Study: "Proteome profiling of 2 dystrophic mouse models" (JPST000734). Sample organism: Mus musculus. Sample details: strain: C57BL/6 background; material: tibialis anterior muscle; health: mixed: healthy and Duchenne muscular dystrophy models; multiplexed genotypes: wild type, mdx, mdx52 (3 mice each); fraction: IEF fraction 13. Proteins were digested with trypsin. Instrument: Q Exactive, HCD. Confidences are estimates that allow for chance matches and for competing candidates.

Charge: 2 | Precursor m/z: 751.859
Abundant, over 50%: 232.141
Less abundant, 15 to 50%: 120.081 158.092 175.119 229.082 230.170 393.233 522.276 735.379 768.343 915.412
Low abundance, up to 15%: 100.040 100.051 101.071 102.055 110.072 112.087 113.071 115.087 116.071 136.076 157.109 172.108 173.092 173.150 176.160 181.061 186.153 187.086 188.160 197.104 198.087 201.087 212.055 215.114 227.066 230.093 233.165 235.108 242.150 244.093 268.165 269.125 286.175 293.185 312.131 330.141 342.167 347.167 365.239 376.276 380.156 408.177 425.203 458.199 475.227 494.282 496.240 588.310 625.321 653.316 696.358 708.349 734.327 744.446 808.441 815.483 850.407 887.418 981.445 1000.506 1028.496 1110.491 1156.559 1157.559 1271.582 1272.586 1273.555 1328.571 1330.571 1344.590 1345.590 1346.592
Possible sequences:
1. [+229.1629]-YQ[+0.9840]MDFLQDGR | 99%
Modifications: a TMT 6/10/11-plex tag on the N-terminus and deamidation on Q2 | Molecular formula: C63[13C]4H100N15[15N]O21S | Monoisotopic mass: 1501.7074 Da | Share of listed intensity explained: 72% | Species: Mus musculus | Observed mass: 1501.703 Da | Residues the ladder does not order: none
Matched peaks: 101.071 = Imm-Q, 112.087 = Imm-R-NH3, 120.081 = Imm-F, 136.076 = Imm-Y, 157.109 = y1-H2O+, 158.092 = y1-NH3+, 175.119 = y1+, 215.114 = y2-NH3+, 230.170 = whole tag, 232.141 = y2+, 242.150 = int. LQ, 244.093 = int. QD, 330.141 = y3-NH3+, 347.167 = y3+, 365.239 = a1+, 393.233 = b1+, 458.199 = y4-NH3+, 475.227 = y4+, 494.282 = a2+, 522.276 = b2+, 588.310 = y5+, 625.321 = a3+, 653.316 = b3+, 735.379 = y6+, 768.343 = b4+, 850.407 = y7+, 887.418 = a5+, 915.412 = b5+, 981.445 = y8+, 1000.506 = a6+, 1028.496 = b6+, 1110.491 = y9+, 1156.559 = b7+, 1157.559 = b7+ isotope, 1271.582 = b8+, 1272.586 = b8+ isotope